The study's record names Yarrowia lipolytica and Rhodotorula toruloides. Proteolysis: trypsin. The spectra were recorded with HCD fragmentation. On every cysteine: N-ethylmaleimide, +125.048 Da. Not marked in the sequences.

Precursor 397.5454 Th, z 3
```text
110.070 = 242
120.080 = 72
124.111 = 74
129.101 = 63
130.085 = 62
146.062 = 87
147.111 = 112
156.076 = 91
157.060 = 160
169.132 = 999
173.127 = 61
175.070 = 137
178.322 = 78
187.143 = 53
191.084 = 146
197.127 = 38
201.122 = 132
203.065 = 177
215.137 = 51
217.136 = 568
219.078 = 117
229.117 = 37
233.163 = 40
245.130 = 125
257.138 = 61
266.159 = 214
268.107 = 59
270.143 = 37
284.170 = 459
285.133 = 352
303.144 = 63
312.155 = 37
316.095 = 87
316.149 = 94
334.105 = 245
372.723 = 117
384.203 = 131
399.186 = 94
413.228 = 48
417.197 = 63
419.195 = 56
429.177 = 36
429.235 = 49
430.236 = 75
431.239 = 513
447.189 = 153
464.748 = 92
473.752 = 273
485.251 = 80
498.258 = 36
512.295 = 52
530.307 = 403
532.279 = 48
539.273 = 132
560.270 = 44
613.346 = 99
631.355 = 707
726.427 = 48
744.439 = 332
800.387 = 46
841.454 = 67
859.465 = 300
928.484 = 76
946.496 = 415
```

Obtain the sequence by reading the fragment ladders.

Converting the precursor at m/z 397.5454 (3+) to neutral mass gives 1189.614 Da.

Take water plus a proton (19.018) as the start and read the y series from the C-terminus:
y1 147.111: +128.093 = K
y2 284.170: +137.059 = H
y3 431.239: +147.069 = F
y4 530.307: +99.068 = V
y5 631.355: +101.048 = T
y6 744.439: +113.084 = L/I
y7 859.465: +115.026 = D
y8 946.496: +87.031 = S
The last y ion falls 244.13 short of MH+, which corresponds to a gap, perhaps F + P, or L/I + M

b ladder as read from the N-terminus, with a proton (1.007) as the base:
b2 245.130: +244.123 = a gap, perhaps F + P, or L/I + M
b4 447.189: +202.059 = a gap, perhaps A + M, or D + S
b5 560.270: +113.081 = L/I

What the steps support is <244.123>SDLTVFHK; they leave the rest open. L is written for L/I.

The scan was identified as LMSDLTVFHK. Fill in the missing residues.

Gap 244.123 -> LM (244.125)
The whole peptide comes to 1189.617 Da, against 1189.614 measured.

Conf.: 99%
Matched peaks: Imm-H at 110.070, Imm-F at 120.080, y1-H2O at 129.101, y1-NH3 at 130.085, y1 at 147.111, internal TV-CO at 173.127, internal SD-CO at 175.070, internal LT-CO at 187.143, internal MS-CO at 191.084, internal LT-H2O at 197.127, internal TV at 201.122, internal SD at 203.065, internal LT at 215.137, a2 at 217.136, internal MS at 219.078, internal DL at 229.117, b2 at 245.130, internal FH-CO at 257.138, y2-H2O at 266.159, y2 at 284.170, internal FH at 285.133, internal MSD-H2O at 316.095, internal SDL at 316.149, internal MSD at 334.105, y6++ at 372.723, internal VFH at 384.203, y3-H2O at 413.228, internal SDLT at 417.197, a4 at 419.195, b4-H2O at 429.177, internal DLTV at 429.235, y7++ at 430.236, y3 at 431.239, b4 at 447.189, y8-H2O++ at 464.748, y8++ at 473.752, internal TVFH at 485.251, y4-H2O at 512.295, y4 at 530.307, a5 at 532.279, y9++ at 539.273, b5 at 560.270, y5-H2O at 613.346, y5 at 631.355, y6-H2O at 726.427, y6 at 744.439, y7-H2O at 841.454, y7 at 859.465, y8-H2O at 928.484, y8 at 946.496